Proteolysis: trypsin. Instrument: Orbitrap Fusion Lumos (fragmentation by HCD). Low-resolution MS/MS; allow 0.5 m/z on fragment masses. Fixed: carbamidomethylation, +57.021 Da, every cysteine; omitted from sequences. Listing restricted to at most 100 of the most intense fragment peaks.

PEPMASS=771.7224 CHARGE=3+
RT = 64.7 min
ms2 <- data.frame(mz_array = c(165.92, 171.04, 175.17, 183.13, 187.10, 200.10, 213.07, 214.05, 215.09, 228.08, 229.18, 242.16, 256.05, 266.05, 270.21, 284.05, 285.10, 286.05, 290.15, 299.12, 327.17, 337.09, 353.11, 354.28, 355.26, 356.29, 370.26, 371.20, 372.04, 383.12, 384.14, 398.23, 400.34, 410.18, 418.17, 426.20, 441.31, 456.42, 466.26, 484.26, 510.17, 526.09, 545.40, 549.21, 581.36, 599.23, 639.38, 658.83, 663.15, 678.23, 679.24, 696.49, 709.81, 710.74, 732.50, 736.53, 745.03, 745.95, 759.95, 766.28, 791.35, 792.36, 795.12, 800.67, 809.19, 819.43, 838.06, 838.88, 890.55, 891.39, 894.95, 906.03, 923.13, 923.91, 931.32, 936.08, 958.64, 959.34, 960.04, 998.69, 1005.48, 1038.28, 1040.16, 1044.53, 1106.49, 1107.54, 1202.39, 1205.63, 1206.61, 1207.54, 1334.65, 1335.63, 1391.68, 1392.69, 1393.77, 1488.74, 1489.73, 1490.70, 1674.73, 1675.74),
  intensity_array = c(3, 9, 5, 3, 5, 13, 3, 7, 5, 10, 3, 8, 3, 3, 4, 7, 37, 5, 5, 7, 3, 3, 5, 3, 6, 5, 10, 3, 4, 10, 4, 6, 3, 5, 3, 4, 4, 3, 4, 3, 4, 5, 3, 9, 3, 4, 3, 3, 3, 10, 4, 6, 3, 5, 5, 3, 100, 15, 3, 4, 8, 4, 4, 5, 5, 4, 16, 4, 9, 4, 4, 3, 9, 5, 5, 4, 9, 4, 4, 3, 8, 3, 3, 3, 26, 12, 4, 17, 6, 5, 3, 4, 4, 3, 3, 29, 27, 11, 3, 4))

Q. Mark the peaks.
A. 171.04 [b2], 175.17 [y1], 200.10 [b4++], 285.10 [b3], 290.15 [y2], 370.26 [a4], 398.23 [b4], 418.17 [y3], 549.21 [y4], 639.38 [b7], 678.23 [y5], 679.24 [y5 13C], 745.03 [y13++], 791.35 [y6], 792.36 [y6 13C], 838.06 [y15++], 890.55 [y7], 891.39 [y7 13C], 923.13 [y17++], 958.64 [y18++], 1005.48 [y8], 1106.49 [y9], 1107.54 [y9 13C], 1205.63 [y10], 1206.61 [y10 13C], 1334.65 [y11], 1391.68 [y12], 1392.69 [y12 13C], 1488.74 [y13], 1489.73 [y13 13C], 1674.73 [y15], 1675.74 [y15 13C]

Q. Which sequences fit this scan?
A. AVNIAGIGEPGEVTDVIEMKDR
Est. probability: 90%

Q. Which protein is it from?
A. Titin (TTN, Q8WZ42), residues 17424 to 17445.

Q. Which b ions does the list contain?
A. b2, b3, b4 and b7.